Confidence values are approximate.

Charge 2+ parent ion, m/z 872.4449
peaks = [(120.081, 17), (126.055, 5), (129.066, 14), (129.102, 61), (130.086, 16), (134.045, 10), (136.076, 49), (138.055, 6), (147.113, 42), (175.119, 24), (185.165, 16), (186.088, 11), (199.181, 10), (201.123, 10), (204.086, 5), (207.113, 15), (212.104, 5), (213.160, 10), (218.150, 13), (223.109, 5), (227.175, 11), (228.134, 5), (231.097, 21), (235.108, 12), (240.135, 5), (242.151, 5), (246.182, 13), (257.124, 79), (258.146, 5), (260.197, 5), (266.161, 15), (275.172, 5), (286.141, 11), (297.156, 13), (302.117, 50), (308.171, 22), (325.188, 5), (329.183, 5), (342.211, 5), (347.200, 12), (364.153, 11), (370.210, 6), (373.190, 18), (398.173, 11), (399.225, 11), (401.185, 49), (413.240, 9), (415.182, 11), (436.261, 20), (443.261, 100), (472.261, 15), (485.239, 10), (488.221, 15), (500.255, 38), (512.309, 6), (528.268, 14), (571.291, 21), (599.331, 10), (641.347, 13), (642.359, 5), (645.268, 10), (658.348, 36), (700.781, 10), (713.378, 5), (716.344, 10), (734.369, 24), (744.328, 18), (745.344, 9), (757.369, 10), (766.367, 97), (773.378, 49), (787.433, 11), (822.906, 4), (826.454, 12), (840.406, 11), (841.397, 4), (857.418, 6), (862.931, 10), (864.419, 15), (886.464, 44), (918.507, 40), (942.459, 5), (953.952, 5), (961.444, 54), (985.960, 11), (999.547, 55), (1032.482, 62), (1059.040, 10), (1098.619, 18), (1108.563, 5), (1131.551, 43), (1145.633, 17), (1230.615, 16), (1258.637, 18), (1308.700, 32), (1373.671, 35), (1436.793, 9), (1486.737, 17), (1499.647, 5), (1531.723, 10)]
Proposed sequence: VIPGM[Oxidation]VVASPSDDIEAK (very high)
Chemical formula: C75H126N18O27S
Theoretical neutral mass: 1742.8761 Da
Error: -0.5 ppm
Cleavages seen: 8 of 16
Residues whose order the peaks leave open: P3-M5, S9-E15
Explained peaks: y1-H2O (129.102), y1-NH3 (130.086), y1 (147.113), a2 (185.165), y2-NH3 (201.123), b2 (213.160), y2 (218.150), internal-VAS-H2O (240.135), internal-VAS (258.146), internal-PGM[Oxidation] (302.117), y3-H2O (329.183), internal-PGM[Oxidation]V (401.185), internal-PGM[Oxidation]VV (500.255), internal-PGM[Oxidation]VVA (571.291), y15-CH4SO++ (734.369), y15-H2O++ (757.369), y15++ (766.367), y16++ (822.906), y9 (961.444), y10 (1032.482), y11 (1131.551), y12 (1230.615), y15 (1531.723)
Looks chimeric with: AGQIDC[Carbamidomethyl]VIIDSQPAQK, charge 2, m/z 871.94; its peaks: b2 (129.066), b3 (257.124), y2 (275.172), b4 (370.210), y4 (443.261), b6 (645.268), y6 (658.348), b7 (744.328), y7 (773.378), b8 (857.418), y8 (886.464), y9 (999.547), y10 (1098.619), y11 (1258.637), y12 (1373.671)

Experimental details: Proteolytic enzyme: trypsin.